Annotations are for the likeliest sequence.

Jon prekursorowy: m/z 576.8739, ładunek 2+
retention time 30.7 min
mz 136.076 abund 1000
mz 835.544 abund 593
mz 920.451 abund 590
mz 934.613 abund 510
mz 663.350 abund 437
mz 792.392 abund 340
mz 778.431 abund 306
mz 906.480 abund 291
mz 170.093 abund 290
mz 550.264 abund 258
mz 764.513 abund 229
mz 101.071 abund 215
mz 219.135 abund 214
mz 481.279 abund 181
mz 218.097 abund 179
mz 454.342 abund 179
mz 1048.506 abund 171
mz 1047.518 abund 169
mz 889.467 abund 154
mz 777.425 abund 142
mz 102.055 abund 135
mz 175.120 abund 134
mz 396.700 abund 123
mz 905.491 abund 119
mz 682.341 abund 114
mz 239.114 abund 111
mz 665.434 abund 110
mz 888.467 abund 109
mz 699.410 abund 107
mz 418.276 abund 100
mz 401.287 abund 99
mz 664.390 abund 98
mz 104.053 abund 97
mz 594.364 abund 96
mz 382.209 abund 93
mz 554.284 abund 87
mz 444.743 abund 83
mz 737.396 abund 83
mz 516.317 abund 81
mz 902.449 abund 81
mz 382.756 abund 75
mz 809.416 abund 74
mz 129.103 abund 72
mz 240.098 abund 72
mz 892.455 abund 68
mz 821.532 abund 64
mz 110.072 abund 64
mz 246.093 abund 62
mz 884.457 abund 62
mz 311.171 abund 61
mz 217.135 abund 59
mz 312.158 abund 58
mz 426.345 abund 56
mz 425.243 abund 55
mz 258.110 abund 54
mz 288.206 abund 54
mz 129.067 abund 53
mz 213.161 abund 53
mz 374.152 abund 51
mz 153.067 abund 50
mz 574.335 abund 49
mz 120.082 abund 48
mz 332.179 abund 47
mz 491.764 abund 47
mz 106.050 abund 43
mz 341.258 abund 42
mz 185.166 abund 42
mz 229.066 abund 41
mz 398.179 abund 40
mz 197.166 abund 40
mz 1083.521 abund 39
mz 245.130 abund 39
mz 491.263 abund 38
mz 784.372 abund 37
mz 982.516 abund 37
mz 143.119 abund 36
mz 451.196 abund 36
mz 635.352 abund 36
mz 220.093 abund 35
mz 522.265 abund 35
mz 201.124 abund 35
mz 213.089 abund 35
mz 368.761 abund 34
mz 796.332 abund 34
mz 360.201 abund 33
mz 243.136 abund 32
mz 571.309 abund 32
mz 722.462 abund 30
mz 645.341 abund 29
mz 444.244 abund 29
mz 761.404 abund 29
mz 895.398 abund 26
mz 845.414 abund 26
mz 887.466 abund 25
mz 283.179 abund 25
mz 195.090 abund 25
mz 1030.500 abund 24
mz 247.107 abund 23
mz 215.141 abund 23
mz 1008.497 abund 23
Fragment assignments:
- y1, 106.050
- y2, 219.135
- y8, 699.410
- b3, 341.258
- b4, 454.342
- b7, 665.434
- b8, 764.513
- b8++, 382.756
- b9, 835.544
- b9++, 418.276
- b10, 934.613
- y2-H2O, 201.124
- a4, 426.345
- int. PGGV, 311.171
- int. PGGVA, 382.209
- int. PGGVAV, 481.279
Proposed peptides: {"KVIIPGGVAVLS": "almost certain, 99%"}
Modified residues: none | Calculated mass: 1151.7278 Da | Mass error: +4.7 ppm | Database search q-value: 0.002 | Measured neutral mass: 1151.733 Da | Peptide ends: one end was not made by the enzyme | Residues the ladder does not order: K1-I3, P5-G7

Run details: Sample from Desulfofundulus sp. TPOSR. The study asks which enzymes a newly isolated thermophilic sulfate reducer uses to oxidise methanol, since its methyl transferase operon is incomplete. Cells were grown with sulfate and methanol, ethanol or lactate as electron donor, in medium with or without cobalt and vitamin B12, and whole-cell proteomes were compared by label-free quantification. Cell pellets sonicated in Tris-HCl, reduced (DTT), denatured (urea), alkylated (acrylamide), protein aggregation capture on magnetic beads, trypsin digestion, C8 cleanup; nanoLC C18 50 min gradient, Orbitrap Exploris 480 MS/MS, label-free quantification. Conditions of this sample: strain: TPOSR (DSM 110707); genome: GCF_011393055.1; material: cells; treatment: lactate (20 mM) as electron donor; time: mid-exponential phase. Digested with trypsin. Instrument: Orbitrap Exploris 480 (fragmentation by HCD).